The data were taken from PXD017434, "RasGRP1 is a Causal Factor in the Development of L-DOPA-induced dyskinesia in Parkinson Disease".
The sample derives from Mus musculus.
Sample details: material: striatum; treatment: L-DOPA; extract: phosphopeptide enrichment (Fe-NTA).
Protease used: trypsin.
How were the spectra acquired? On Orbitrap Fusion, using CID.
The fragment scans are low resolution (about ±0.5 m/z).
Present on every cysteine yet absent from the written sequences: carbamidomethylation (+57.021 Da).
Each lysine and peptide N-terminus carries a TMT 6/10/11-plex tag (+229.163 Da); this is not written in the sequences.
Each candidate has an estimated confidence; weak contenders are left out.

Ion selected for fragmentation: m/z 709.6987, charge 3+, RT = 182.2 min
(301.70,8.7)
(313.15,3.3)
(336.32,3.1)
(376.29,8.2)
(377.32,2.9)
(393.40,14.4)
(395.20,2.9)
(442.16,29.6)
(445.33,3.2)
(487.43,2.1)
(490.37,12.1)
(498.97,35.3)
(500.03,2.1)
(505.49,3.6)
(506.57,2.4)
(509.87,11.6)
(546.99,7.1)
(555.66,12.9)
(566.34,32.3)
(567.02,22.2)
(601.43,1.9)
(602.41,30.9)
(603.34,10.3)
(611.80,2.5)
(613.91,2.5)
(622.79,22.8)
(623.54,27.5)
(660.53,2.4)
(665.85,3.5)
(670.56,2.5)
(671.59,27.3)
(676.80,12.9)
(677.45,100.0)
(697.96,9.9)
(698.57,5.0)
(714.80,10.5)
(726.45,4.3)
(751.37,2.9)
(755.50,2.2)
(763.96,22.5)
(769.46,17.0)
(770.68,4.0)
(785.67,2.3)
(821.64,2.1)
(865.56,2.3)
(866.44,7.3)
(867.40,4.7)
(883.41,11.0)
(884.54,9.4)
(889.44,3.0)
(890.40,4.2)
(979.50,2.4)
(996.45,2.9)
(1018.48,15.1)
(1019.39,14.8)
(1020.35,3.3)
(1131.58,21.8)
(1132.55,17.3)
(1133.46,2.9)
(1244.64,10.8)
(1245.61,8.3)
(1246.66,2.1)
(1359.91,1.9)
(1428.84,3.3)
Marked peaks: 376.29: y1; 602.41: y3; 301.70: y3²⁺; 769.46: y4; 883.41: y5; 442.16: y5²⁺; 996.45: y6; 498.97: y6²⁺; 555.66: y7²⁺; 726.45: b4; 889.44: b5; 1018.48: b6; 509.87: b6²⁺; 1131.58: b7; 566.34: b7²⁺; 1244.64: b8; 622.79: b8²⁺; 751.37: y4-H2O; 336.32: y4-H3PO4²⁺; 866.44: y5-NH3; 393.40: y5-H3PO4²⁺; 979.50: y6-NH3; 613.91: b8-H2O²⁺; 714.80: b10-H3PO4²⁺; 677.45: prec-H3PO4³⁺; 377.32: y1 iso1; 603.34: y3 iso1; 1132.55: b7 iso1; 1245.61: b8 iso1
Peptide candidates:
1. SVFYYEILNS[Phospho]PEK	confident
PTMs: phosphorylation on S10 | Molecular formula: C91[13C]8H150N17[15N]2O30P | Theoretical neutral mass: 2126.0743 Da | Bonds covered: 8 of 12 | Residues whose order the peaks leave open: S1-Y4, P11-E12